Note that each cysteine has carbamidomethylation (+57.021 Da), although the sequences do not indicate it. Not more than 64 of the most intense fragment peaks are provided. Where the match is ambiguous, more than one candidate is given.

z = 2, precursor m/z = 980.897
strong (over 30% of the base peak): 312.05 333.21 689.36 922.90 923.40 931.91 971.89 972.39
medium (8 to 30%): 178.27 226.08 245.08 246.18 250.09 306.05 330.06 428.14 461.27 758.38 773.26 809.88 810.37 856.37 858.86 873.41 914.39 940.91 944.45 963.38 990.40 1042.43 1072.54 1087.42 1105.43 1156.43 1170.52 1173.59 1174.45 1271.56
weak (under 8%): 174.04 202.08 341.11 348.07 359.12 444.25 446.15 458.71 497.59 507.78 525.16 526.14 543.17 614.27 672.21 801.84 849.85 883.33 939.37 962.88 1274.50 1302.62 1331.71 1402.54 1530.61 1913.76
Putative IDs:
1) EDNSDETKADS[Phospho]PMQSVK, 99%
Chemical formula: C74H122N21O37PS; Monoisotopic mass: 1959.7769 Da; Explained intensity: 67%; Bonds covered: 12 of 16; Measured neutral mass: 1959.779 Da
Peaks accounted for: 931.91 prec-H3PO4^2; 972.39 prec-NH3^2; 689.36 y6; 971.89 prec-H2O^2; 333.21 y3; 1042.43 y9; 1174.45 b11-H3PO4; 873.41 y8-H3PO4; 1105.43 b10; 944.45 y9-H3PO4; 461.27 y4; 1173.59 y11-H3PO4; 858.86 y15^2; 1271.56 y11; 758.38 y7-H3PO4; 810.37 y15-H3PO4^2 M+1; 856.37 y7; 1072.54 y10-H3PO4; 246.18 y2; 773.26 b7-H2O; 1170.52 y10; 990.40 b9; 428.14 b4-H2O; 1087.42 b10-H2O; 245.08 b2; 809.88 y15-H3PO4^2; 543.17 b5-H2O; 444.25 y4-NH3; 672.21 b6-H2O; 849.85 y15-H2O^2; 1530.61 b14-H3PO4; 1302.62 y12-H3PO4; 359.12 b3; 341.11 b3-H2O; 202.08 internal NS; 1402.54 b13-H3PO4; 446.15 b4; 801.84 y14^2

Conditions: The study's record names Saccharomyces cerevisiae and Homo sapiens. Recorded for this sample: extract: phosphopeptides (Fe(III)-IMAC enrichment). Acquired on Orbitrap Fusion Lumos.